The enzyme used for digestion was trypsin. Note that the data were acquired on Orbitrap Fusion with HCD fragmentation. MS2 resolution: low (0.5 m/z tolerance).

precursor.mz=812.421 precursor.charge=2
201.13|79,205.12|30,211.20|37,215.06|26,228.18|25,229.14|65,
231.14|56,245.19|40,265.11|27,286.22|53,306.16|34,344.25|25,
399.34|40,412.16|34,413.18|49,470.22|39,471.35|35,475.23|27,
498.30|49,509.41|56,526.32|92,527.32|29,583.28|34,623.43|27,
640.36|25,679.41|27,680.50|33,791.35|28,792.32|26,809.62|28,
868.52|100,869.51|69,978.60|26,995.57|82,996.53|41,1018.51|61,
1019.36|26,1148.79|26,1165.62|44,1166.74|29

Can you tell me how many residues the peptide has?
Number of residues: 15.

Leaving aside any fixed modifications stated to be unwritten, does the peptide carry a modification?
No, nothing to report.

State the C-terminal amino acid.
Valine, written V.

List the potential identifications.
1. NPSNLPWGELGIDLV [high]

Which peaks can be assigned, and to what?
- y2, 231.14
- b4, 413.18
- a5 or y5-H2O, 498.30
- b5, 526.32
- b5 isotope, 527.32
- b6, 623.43
- b7-H2O, 791.35
- b7, 809.62
- b9-NH3, 978.60
- b9, 995.57
- b9 isotope, 996.53
- b11, 1165.62
- b11 isotope, 1166.74

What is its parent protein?
Glyceraldehyde-3-phosphate dehydrogenase GAPA2, chloroplastic (GAPA2, Q9LPW0), residues 144 to 158; the same sequence is also encoded elsewhere (other genes: 1).

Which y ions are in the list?
y2.

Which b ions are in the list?
b4, b5, b6, b7, b9 and b11.